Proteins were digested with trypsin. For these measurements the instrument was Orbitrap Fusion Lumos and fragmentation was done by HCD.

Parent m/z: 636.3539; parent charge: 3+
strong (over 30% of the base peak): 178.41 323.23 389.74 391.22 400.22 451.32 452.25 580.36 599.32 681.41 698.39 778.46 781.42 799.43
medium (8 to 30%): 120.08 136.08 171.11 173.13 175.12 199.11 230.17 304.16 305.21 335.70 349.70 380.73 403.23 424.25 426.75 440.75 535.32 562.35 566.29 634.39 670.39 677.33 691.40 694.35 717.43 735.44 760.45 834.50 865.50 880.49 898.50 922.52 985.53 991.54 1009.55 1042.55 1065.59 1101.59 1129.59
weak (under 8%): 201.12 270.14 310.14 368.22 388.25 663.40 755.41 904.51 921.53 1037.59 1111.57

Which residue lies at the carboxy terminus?
Lysine, K.

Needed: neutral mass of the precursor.
1906.040 Da, calculated as (m/z − 1.00728) × 3.

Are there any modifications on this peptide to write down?
Yes, the peptide bears a TMTpro tag on the N-terminus, oxidation on M1 and a TMTpro tag on K12.

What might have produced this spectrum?
#1 [TMTpro]-M[Oxidation]FVTVSGSPTEK[TMTpro] (prob. 0.99)

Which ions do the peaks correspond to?
immonium F at 120.08, int(PT-CO) at 171.11, int(VT-CO) at 173.13, int(PT) at 199.11, int(VT) at 201.12, whole tag at 305.21, y4-H2O(2+) at 380.73, y4(2+) at 389.74, y1 at 451.32, b1 at 452.25, b2-CH4SO at 535.32, y2-H2O at 562.35, y2 at 580.36, b2 at 599.32, b3-CH4SO at 634.39, y3-H2O at 663.40, a3 at 670.39, y3 at 681.41, b3 at 698.39, b4-CH4SO at 735.44, y4-H2O at 760.45, y4 at 778.46, b4-H2O at 781.42, b4 at 799.43, b5-CH4SO at 834.50, y5 at 865.50, b5-H2O at 880.49, b5 at 898.50, y6-H2O at 904.51, b6-CH4SO at 921.53, y6 at 922.52, b6 at 985.53, y7-H2O at 991.54, y7 at 1009.55, b7 at 1042.55, b8-CH4SO at 1065.59, a8 at 1101.59, b8-H2O at 1111.57, b8 at 1129.59